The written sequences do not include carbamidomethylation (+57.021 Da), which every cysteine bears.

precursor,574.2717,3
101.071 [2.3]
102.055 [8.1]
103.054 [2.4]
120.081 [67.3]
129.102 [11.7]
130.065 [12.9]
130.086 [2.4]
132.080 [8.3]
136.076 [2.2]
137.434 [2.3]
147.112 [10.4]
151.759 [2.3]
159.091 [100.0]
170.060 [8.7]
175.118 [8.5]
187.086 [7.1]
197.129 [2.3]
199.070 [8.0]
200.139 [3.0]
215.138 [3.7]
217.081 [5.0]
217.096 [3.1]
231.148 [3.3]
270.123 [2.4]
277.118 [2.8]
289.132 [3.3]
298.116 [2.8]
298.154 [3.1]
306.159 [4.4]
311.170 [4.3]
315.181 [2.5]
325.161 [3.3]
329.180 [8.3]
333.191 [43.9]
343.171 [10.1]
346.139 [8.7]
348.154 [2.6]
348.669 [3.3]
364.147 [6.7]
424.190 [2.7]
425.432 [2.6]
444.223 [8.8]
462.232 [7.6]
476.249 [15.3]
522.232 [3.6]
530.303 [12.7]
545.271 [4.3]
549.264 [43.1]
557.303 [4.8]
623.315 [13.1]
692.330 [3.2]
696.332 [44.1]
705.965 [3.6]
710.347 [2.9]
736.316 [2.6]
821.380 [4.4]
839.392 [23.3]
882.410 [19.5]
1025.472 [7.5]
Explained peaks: none
Proposed peptide: no confident match
Precursor neutral mass: 1719.793 Da

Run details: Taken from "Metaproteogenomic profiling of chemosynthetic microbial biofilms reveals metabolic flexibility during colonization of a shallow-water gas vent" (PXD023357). Sample details: organism: microbial mat metagenome (Epsilon- and Gammaproteobacteria); material: filamentous microbial biofilm; setting: shallow-water marine gas vent, about 3 m depth; extract: total protein, Laemmli buffer and urea, in-gel trypsin digest; method: label-free nanoLC-MS/MS, C18, Q Exactive HF, data-dependent acquisition. The protease here was trypsin.